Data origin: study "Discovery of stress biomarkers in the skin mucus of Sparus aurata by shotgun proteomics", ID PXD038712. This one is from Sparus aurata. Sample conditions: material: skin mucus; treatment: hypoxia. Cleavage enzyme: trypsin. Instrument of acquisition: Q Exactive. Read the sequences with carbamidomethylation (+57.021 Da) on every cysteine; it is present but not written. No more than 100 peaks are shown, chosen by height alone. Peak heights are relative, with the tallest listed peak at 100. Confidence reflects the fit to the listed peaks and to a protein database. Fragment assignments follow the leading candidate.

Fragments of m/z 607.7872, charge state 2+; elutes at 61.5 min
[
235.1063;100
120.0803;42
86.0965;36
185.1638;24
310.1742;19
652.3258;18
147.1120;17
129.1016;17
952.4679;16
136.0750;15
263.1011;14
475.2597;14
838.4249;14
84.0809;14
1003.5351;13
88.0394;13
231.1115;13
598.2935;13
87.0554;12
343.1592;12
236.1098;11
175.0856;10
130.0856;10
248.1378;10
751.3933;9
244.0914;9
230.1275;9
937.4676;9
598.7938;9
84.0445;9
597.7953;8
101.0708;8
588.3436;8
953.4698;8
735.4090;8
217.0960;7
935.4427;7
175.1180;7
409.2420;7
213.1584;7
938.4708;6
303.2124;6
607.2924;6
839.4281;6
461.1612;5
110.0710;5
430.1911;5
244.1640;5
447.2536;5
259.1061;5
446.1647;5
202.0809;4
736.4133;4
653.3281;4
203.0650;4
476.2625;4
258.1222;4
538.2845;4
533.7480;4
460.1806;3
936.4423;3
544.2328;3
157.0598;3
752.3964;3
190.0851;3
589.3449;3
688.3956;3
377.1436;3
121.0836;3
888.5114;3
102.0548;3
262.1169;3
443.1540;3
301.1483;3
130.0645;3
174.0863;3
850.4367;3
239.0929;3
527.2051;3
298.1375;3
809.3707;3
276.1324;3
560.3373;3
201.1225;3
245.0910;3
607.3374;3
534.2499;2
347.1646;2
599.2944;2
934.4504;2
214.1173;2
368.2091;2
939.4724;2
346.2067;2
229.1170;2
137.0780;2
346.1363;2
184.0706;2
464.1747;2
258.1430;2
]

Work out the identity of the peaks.
y1 +K = 147.1120, y2 +Y = 310.1742, y3 +V = 409.2420, y4 +E = 538.2845, y5 +N = 652.3258, y6 +V = 751.3933, y7 +S = 838.4249, y8 +N = 952.4679, b2 +DF = 263.1011, b3 +N = 377.1436, b4 +S = 464.1747, y1-H2O = 129.1016, y1-NH3 = 130.0856, y8-H2O = 934.4504, y8-NH3 = 935.4427, b2-H2O = 245.0910, b4-H2O = 446.1647, a1 = 88.0394, a2 = 235.1063, internal NS-CO = 174.0863, internal NS-H2O = 184.0706, internal EV-CO = 201.1225, internal NS = 202.0809, internal VN = 214.1173, internal EV = 229.1170, internal NE = 244.0914, internal FN = 262.1169, internal NSV = 301.1483, internal VNE = 343.1592, internal SVNE = 430.1911, immonium E-H2O = 84.0445, immonium K-NH3 = 84.0809, immonium N = 87.0554, immonium E = 102.0548, immonium F = 120.0803, immonium Y = 136.0750, immonium F M+1 = 121.0836, immonium Y M+1 = 137.0780, a2 M+1 = 236.1098, y5 M+1 = 653.3281, y6 M+1 = 752.3964, y7 M+1 = 839.4281, y8-NH3 M+1 = 936.4423, y8 M+1 = 953.4698

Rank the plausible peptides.
DFNSVNEVYK (prob. 99%)

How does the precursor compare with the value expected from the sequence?
Error -1.4 ppm vs. calculated m/z 607.7880.